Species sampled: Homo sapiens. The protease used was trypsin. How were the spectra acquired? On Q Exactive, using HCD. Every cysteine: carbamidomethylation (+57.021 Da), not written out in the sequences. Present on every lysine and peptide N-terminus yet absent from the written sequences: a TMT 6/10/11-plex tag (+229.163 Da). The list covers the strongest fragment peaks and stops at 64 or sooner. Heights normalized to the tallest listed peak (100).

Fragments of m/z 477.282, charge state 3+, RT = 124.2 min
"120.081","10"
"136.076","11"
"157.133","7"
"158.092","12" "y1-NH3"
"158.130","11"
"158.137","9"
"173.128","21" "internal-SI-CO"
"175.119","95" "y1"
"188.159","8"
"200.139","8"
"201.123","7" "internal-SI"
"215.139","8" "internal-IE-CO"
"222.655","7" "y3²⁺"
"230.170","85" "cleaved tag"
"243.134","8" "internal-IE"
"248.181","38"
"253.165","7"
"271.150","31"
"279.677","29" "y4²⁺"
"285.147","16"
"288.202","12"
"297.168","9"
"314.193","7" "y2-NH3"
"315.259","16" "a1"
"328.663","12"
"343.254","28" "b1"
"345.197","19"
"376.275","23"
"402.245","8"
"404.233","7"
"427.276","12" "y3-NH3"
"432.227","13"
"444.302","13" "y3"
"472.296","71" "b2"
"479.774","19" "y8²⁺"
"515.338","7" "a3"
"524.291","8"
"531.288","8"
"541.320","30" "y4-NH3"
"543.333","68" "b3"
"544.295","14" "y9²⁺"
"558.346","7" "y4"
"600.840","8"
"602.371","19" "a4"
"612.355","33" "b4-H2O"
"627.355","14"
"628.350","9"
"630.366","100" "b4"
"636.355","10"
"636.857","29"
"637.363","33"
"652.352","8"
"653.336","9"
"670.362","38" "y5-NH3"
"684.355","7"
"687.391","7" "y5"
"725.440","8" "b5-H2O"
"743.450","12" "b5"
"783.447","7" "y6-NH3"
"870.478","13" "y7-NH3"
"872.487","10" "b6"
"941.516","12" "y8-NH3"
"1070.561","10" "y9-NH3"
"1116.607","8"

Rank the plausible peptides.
{"LEASIENLRR": "confident"}

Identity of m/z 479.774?
The peak at m/z 479.774 is assigned to y8²⁺, which represents the last 8 residues (ASIENLRR), charge 2+.

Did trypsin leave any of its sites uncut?
Missed after R9; count 1.

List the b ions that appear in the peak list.
b1, b2, b3, b4, b5 and b6.